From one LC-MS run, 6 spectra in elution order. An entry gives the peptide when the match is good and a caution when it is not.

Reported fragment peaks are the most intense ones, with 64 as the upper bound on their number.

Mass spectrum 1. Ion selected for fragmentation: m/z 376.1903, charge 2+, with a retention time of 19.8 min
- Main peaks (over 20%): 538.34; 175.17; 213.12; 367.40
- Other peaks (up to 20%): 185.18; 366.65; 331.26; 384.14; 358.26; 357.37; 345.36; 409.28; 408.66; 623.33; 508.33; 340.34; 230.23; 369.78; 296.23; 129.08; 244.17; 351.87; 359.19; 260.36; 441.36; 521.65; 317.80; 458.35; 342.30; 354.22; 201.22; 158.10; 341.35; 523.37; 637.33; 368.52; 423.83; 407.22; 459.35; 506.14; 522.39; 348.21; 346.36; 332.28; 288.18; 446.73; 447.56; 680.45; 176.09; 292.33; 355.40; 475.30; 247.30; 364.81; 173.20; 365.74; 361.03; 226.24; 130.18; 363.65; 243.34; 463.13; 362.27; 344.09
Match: AGDYGIR (0.95)
From protein: G8 domain-containing protein (A0A8W8NM56)
Neutral mass: 750.366 Da
Residues the ladder does not order: none
Fragment ions: y1 = 175.17 | y2 = 288.18 | y3 = 345.36 | y4 = 508.33 | y5 = 623.33 | y6 = 680.45 | b2 = 129.08 | b3 = 244.17 | b4 = 407.22 | y1-NH3 = 158.10 | parent-H2O²⁺ = 367.40

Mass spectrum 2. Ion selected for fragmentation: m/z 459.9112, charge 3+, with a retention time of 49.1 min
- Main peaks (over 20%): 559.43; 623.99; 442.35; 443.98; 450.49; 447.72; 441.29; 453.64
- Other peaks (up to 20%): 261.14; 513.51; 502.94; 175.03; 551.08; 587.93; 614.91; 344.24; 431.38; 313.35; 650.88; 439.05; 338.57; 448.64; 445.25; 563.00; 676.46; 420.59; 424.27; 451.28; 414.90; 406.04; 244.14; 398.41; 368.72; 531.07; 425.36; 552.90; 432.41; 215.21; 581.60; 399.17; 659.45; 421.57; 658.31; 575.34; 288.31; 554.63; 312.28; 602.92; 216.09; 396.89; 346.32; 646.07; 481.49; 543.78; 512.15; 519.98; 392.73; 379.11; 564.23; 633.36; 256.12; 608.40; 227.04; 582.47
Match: MEIDNVYPLKR (0.98)
Neutral mass: 1376.712 Da
Residues the ladder does not order: N5-V6, P8-K10
Fragment ions: y1 = 175.03 | y4 = 513.51 | y5 = 676.46 | y5²⁺ = 338.57 | y7²⁺ = 445.25 | y8²⁺ = 502.94 | y9²⁺ = 559.43 | y10²⁺ = 623.99 | b2 = 261.14 | y10-H2O²⁺ = 614.91

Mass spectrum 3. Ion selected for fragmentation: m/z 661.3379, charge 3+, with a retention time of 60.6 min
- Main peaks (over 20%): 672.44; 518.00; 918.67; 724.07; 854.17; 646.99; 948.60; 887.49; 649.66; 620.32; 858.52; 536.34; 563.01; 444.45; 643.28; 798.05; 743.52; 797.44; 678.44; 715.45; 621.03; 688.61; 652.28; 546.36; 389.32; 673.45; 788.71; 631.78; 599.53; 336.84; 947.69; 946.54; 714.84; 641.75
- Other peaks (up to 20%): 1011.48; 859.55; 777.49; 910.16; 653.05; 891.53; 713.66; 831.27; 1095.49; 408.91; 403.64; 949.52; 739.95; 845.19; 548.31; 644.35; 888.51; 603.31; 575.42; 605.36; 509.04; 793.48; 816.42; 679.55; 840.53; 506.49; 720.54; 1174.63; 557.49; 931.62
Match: RATSEAEAAFGNGALFLEK (0.99)
Neutral mass: 1980.992 Da
Residues the ladder does not order: R1-A8
Fragment ions: y3 = 389.32 | y4 = 536.34 | y5 = 649.66 | y6 = 720.54 | y7 = 777.49 | y8 = 891.53 | y9 = 948.60 | y10²⁺ = 548.31 | b8 = 816.42 | b8²⁺ = 408.91 | b9 = 887.49 | b9²⁺ = 444.45 | b10²⁺ = 518.00 | b11²⁺ = 546.36 | b12²⁺ = 603.31 | b13²⁺ = 631.78 | b15²⁺ = 724.07 | b16²⁺ = 797.44 | b17²⁺ = 854.17 | b18²⁺ = 918.67 | b10-H2O²⁺ = 509.04 | b17-H2O²⁺ = 845.19 | b9 isotope = 888.51 | y9 isotope = 949.52

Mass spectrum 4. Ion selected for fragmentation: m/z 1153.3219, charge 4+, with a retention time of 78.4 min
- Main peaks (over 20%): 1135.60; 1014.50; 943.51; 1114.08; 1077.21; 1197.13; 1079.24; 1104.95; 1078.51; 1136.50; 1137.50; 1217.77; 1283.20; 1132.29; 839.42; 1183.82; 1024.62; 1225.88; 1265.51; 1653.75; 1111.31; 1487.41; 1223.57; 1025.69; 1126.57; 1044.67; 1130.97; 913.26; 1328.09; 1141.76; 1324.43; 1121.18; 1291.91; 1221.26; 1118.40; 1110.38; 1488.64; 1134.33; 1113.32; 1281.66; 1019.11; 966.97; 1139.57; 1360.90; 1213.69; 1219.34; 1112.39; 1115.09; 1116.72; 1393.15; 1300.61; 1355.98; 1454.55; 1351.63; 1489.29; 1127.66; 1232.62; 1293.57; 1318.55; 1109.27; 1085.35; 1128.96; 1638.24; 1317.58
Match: no reliable match
Neutral mass: 4609.258 Da

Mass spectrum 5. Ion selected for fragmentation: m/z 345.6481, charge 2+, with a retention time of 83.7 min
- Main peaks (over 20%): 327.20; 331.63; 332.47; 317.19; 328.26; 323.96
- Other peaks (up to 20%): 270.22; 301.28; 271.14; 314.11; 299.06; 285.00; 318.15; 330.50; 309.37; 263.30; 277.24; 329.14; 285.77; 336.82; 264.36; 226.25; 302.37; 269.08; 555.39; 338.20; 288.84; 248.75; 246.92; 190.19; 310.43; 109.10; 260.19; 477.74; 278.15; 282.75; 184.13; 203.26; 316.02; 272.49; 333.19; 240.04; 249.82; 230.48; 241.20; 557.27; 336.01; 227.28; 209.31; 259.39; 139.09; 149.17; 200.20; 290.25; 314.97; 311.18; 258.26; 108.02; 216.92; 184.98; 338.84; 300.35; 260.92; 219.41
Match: unassigned
Neutral mass: 689.282 Da

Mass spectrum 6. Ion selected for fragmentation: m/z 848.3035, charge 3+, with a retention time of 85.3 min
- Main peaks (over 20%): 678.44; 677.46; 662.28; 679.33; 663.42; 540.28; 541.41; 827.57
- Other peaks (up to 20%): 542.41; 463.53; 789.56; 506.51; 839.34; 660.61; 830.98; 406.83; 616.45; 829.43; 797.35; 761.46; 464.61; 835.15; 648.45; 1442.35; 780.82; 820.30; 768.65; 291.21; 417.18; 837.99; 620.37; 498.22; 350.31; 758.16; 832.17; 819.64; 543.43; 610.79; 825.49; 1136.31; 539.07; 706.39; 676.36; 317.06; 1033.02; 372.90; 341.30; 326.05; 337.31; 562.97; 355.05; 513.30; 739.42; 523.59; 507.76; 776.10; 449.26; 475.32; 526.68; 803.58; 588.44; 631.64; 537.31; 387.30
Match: unassigned
Neutral mass: 2541.889 Da

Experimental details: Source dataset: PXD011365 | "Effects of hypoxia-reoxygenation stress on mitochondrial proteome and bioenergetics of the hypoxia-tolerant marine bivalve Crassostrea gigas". Organism of origin: Magallana gigas. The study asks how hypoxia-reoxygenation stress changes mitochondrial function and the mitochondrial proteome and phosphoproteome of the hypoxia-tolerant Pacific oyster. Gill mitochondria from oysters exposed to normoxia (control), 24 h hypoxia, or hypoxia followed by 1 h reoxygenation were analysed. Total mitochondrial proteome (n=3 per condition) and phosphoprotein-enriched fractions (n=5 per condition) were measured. enzyme=trypsin. Fragmentation by CID. MS2 resolution: low (0.5 m/z tolerance).